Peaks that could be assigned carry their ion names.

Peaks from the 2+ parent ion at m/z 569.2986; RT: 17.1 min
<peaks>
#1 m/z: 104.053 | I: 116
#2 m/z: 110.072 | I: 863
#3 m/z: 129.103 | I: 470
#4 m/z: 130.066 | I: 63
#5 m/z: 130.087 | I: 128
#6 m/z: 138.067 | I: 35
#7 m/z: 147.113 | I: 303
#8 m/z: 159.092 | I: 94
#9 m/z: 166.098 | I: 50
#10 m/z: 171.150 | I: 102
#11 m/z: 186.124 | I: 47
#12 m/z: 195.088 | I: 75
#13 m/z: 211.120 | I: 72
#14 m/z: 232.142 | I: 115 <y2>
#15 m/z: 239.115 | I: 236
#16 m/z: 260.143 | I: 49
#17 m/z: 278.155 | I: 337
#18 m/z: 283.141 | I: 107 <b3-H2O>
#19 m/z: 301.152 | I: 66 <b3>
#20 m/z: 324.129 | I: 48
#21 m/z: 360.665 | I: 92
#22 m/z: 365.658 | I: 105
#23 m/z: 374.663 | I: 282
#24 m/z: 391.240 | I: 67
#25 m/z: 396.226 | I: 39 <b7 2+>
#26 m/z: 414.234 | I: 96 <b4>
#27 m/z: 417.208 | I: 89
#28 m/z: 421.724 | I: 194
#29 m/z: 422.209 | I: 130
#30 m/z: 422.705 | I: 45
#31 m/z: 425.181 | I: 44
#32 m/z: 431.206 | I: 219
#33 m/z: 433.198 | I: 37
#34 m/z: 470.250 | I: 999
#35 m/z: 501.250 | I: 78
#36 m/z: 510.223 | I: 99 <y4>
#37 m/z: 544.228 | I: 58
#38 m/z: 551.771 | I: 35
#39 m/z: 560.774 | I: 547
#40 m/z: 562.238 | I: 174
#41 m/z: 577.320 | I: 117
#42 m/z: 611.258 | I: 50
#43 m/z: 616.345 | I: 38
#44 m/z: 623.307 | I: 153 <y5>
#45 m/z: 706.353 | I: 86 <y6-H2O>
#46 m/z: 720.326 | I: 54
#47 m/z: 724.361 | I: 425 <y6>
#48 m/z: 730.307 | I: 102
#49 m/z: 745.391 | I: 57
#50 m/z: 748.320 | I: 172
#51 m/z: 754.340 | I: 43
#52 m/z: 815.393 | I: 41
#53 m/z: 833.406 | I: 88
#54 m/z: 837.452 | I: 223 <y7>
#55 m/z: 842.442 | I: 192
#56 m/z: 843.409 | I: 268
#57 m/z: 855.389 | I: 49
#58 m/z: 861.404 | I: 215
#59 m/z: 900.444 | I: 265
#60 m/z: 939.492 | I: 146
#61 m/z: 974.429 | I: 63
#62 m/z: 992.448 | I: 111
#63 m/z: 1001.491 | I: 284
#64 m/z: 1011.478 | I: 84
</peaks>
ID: DGKITLYDGR
How sure: strong, 90%
Formula: C49H80N14O17; Calculated monoisotopic mass: 1136.5826 Da; Mass error: +0.1 ppm; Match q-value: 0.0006; Protein: DNA-directed RNA polymerase subunit beta (rpoB, A0A1M6LZP6); Residues: 940-949

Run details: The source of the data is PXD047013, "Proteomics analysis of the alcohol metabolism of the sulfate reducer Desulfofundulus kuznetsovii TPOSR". This one is from Desulfofundulus sp. TPOSR. Recorded for this sample: strain: TPOSR (DSM 110707); genome: GCF_011393055.1; material: cells; treatment: lactate (20 mM) as electron donor; time: mid-exponential phase. Digestion: trypsin. Fragment spectra were generated by HCD and measured on Orbitrap Exploris 480.